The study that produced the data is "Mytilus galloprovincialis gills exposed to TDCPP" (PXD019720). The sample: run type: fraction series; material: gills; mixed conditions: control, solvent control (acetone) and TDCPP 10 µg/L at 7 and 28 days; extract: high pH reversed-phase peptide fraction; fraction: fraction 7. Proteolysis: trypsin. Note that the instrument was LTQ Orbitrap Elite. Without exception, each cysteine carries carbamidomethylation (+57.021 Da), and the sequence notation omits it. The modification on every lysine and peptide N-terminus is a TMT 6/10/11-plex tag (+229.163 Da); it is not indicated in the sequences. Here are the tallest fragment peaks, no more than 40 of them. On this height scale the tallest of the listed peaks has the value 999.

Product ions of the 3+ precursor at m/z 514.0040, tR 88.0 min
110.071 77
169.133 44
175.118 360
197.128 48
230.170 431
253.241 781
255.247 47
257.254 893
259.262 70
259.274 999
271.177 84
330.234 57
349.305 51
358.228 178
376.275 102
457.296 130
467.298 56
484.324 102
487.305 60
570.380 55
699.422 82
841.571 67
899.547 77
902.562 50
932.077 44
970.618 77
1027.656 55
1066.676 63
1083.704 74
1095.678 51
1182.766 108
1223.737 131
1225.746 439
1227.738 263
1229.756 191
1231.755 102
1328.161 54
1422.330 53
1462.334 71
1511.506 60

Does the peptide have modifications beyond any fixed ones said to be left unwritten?
Nope.

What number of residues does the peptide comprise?
9 residues.

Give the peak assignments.
175.118 y1, 484.324 y4, 841.571 y5, 970.618 y6, 1083.704 y7, 1182.766 y8, 358.228 b1, 457.296 b2, 570.380 b3, 699.422 b4, 271.177 y2-NH3, 467.298 y4-NH3, 1066.676 y7-NH3, 330.234 a1, 230.170 cleaved tag

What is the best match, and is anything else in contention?
  QVIEKPVIR (very strong, 99%)